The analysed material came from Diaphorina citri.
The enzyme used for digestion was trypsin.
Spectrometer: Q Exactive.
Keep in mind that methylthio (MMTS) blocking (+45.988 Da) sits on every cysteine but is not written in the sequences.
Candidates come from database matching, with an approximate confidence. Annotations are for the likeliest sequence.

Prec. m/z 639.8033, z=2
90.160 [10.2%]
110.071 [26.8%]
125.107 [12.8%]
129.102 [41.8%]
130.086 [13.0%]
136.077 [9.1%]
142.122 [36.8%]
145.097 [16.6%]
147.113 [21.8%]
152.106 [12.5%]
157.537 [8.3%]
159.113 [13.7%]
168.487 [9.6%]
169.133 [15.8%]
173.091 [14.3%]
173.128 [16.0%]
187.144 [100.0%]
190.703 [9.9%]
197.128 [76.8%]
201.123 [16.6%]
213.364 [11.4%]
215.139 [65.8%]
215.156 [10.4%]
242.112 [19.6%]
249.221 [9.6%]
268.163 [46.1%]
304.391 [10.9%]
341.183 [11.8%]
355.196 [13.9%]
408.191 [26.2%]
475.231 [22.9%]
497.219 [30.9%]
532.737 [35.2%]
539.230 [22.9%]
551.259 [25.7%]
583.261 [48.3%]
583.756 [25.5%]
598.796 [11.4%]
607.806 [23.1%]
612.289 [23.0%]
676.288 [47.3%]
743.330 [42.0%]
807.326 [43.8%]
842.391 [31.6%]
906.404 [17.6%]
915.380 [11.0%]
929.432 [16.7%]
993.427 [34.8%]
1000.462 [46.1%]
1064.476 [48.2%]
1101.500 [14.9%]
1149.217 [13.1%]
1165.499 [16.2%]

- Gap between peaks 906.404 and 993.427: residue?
  The observed gap, 87.023, agrees with the residue mass of serine (S), 87.032.

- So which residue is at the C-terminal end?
  K, that is, lysine.

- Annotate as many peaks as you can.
  m/z 187.144: a2
m/z 197.128: b2-H2O
m/z 215.139: b2
m/z 583.261: y11++
m/z 1064.476: y10
m/z 676.288: y6
m/z 268.163: b3-H2O
m/z 807.326: y7
m/z 743.330: y7-CH4SO
m/z 129.102: y1-H2O
m/z 532.737: y10++
m/z 993.427: y9
m/z 497.219: y9++
m/z 110.071: imm. H
m/z 408.191: y4
m/z 551.259: y11-CH4SO++
m/z 607.806: p-CH4SO++
m/z 612.289: y6-CH4SO
m/z 539.230: y5
m/z 475.231: y5-CH4SO
m/z 147.113: y1
m/z 906.404: y8
m/z 929.432: y9-CH4SO
m/z 145.097: internal TA-CO
m/z 173.091: internal TA
m/z 355.196: b4-H2O
m/z 130.086: y1-NH3

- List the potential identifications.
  {"ITASVMHMGGM(+15.99)K": "95%"}

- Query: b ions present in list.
  b2.

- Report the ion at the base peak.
  You are looking at a2 at m/z 187.144, which corresponds to the first 2 residues (IT), charge 1+, minus CO.